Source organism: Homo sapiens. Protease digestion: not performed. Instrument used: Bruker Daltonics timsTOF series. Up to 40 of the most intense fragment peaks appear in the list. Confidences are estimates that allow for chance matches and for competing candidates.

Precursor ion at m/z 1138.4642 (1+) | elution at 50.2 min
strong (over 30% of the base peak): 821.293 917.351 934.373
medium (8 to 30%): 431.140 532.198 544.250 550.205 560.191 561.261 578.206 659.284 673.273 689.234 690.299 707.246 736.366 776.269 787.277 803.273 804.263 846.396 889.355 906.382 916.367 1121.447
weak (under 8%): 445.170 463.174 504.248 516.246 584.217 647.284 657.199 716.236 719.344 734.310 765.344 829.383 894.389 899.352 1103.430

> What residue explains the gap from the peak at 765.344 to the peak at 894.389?
The two peaks differ by 129.045; this matches glutamate (E), residue mass 129.043.

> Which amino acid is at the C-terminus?
Tryptophan (W).

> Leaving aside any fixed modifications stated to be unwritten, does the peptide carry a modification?
No.

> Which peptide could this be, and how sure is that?
DEEGFENLW
Assignment confidence: 0.99

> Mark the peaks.
431.140 -> b4 | 463.174 -> EEGF internal | 504.248 -> FENL internal | 550.205 -> a5 | 560.191 -> b5-H2O | 561.261 -> y4 | 578.206 -> b5 | 689.234 -> b6-H2O | 707.246 -> b6 | 765.344 -> y6 | 803.273 -> b7-H2O | 804.263 -> b7-NH3 | 821.293 -> b7 | 894.389 -> y7 | 906.382 -> a8 | 916.367 -> b8-H2O | 917.351 -> b8-NH3 | 934.373 -> b8 | 1121.447 -> p-NH3